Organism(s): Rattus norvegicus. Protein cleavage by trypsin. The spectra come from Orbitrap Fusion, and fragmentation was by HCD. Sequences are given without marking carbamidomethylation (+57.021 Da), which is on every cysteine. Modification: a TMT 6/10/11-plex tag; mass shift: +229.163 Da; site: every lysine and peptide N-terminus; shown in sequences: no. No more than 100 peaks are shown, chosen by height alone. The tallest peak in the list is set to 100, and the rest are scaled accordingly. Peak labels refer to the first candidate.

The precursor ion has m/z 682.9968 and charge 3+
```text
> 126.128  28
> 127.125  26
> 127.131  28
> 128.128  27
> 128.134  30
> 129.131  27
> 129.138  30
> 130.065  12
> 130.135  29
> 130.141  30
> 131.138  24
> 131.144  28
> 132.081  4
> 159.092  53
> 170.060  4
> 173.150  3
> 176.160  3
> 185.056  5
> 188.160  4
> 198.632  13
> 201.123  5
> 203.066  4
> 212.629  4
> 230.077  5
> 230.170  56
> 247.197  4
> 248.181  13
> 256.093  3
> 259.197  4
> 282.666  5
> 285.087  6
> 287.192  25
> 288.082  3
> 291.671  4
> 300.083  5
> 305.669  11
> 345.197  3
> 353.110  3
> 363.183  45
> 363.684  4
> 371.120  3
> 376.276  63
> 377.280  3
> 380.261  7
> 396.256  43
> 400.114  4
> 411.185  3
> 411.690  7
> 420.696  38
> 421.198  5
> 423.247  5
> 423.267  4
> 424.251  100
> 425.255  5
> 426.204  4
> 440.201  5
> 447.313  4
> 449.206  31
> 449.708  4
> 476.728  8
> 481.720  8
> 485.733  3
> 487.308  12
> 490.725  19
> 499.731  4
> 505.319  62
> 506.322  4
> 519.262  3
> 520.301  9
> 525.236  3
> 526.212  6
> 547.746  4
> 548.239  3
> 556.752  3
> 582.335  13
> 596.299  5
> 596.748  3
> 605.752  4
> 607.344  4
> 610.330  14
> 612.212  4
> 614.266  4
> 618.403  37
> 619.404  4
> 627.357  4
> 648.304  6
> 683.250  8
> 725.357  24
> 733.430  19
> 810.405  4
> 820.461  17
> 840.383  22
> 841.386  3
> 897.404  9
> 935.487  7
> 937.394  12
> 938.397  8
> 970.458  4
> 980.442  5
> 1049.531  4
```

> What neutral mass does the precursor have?
2045.969 Da, obtained as 3 × (m/z − 1.00728).

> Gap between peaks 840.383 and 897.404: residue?
The residue mass of glycine (G) is 57.021, which matches the gap of 57.021.

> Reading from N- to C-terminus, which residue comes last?
It is lysine (K).

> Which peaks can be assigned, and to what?
376.276 = y1, 505.319 = y2, 618.403 = y3, 733.430 = y4, 820.461 = y5, 935.487 = y6, 1049.531 = y7, 287.192 = b1, 424.251 = b2, 212.629 = b2^2+, 610.330 = b3, 305.669 = b3^2+, 725.357 = b4, 363.183 = b4^2+, 840.383 = b5, 420.696 = b5^2+, 897.404 = b6, 449.206 = b6^2+, 499.731 = b7^2+, 556.752 = b8^2+, 614.266 = b9^2+, 487.308 = y2-H2O, 411.690 = b5-H2O^2+, 440.201 = b6-H2O^2+, 980.442 = b7-H2O, 490.725 = b7-H2O^2+, 547.746 = b8-H2O^2+, 548.239 = b8-NH3^2+, 605.752 = b9-NH3^2+, 259.197 = a1, 396.256 = a2, 582.335 = a3, 185.056 = internal-DS-H2O, 203.066 = internal-DS, 230.077 = internal-ND, 288.082 = internal-DDG, 159.092 = imm W, 230.170 = cleaved tag, 126.128 = reporter ion, 127.125 = reporter ion, 127.131 = reporter ion, 128.128 = reporter ion, 128.134 = reporter ion, 129.131 = reporter ion, 129.138 = reporter ion, 130.135 = reporter ion, 130.141 = reporter ion, 131.138 = reporter ion, 131.144 = reporter ion, 363.684 = b4^2+ isotope, 377.280 = y1 isotope, 421.198 = b5^2+ isotope, 425.255 = b2 isotope, 449.708 = b6^2+ isotope, 506.322 = y2 isotope, 619.404 = y3 isotope, 841.386 = b5 isotope

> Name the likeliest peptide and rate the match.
{"GHWDDGTNDSDLEK": "99%"}

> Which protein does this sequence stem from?
Microtubule-associated protein 1A (Map1a, P34926), residues 2068 to 2081 (other genes whose proteins hold it: 1).

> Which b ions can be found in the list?
b1, b2, b3, b4, b5, b6, b7, b8 and b9.

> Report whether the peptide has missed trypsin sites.
No site was missed.